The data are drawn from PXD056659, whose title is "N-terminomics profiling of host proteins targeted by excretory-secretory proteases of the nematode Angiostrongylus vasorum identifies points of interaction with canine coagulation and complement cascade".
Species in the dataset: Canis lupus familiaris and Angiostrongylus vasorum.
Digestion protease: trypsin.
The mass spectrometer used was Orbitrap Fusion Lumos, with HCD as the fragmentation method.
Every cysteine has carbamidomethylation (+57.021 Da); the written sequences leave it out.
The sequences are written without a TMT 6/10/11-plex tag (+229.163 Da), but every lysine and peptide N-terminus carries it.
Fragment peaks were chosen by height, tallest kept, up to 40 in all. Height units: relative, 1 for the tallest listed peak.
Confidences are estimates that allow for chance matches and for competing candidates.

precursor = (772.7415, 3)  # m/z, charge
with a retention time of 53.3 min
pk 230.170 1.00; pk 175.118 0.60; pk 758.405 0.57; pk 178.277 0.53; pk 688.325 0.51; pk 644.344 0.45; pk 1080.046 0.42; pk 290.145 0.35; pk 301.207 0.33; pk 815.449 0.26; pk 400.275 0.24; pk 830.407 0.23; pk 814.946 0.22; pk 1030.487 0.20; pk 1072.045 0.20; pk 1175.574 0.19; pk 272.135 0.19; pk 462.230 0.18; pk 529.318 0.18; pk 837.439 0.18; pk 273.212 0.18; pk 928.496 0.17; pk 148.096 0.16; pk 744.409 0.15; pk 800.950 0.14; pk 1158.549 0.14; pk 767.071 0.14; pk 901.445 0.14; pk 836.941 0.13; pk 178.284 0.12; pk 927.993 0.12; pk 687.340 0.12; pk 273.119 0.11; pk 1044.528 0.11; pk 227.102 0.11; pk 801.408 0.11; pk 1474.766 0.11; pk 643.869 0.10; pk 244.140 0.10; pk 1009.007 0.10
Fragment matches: 175.118 [y1 +R] | 290.145 [y2 +N[Deamidated]] | 462.230 [y4 +AT] | 688.325 [y6 +PE] | 801.408 [y7 +I] | 643.869 [y9(2+) +QK] | 836.941 [y13(2+)] | 301.207 [b1 +A] | 400.275 [b2 +V] | 529.318 [b3 +E] | 644.344 [b4 +D] | 830.407 [b6 +EG] | 901.445 [b7 +A] | 1030.487 [b8 +E] | 1158.549 [b9 +Q] | 758.405 [b10(2+) +K] | 814.946 [b11(2+) +I] | 927.993 [b13(2+) +PE] | 272.135 [y2-18] | 273.119 [y2-17] | 273.212 [a1] | 767.071 [prec-17(3+)] | 227.102 [int(PE)] | 230.170 [whole tag] | 815.449 [b11(2+) isotope] | 837.439 [y13(2+) isotope] | 928.496 [b13(2+) isotope]
Possible sequences:
#1 AVEDEGAEQKIPEATN[Deamidated]R, 0.99
Modifications: deamidation on N16
Calculated mass: 2315.2011 Da
Bonds covered: 13 of 16
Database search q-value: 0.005